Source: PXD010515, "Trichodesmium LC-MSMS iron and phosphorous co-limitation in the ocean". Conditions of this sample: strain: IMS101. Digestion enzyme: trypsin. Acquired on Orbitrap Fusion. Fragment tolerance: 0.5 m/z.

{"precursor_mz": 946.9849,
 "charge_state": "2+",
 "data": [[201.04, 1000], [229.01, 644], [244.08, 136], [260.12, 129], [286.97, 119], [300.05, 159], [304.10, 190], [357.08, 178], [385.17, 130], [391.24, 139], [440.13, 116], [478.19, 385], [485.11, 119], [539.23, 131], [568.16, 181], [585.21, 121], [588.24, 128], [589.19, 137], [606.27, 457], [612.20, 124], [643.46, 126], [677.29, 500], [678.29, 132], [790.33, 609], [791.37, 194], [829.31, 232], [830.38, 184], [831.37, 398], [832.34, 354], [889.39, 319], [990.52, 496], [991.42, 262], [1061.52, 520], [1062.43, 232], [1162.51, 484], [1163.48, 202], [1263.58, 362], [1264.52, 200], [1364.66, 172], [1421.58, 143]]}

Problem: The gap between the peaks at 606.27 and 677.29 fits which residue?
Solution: The match is alanine (A): gap 71.02, residue mass 71.04.

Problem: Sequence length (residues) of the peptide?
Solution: Residue count: 19.

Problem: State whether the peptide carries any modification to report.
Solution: Negative.

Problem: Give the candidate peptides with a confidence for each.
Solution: DIAGDGTTTATVLAQSMIK
Assignment confidence: 0.99

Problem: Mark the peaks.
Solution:
201.04 a2+
229.01 b2+
260.12 y2+
300.05 b3+
357.08 b4+
391.24 y3+
478.19 y4+
588.24 y5-H2O+
589.19 y5-NH3+
606.27 y5+
612.20 b7-H2O+
677.29 y6+
678.29 y6+ 13C
790.33 y7+
791.37 y7+ 13C
889.39 y8+
990.52 y9+
991.42 y9+ 13C
1061.52 y10+
1062.43 y10+ 13C
1162.51 y11+
1163.48 y11+ 13C
1263.58 y12+
1264.52 y12+ 13C
1364.66 y13+
1421.58 y14+

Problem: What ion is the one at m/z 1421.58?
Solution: Peak m/z 1421.58 -> y14+: the last 14 residues (GTTTATVLAQSMIK), charge 1+.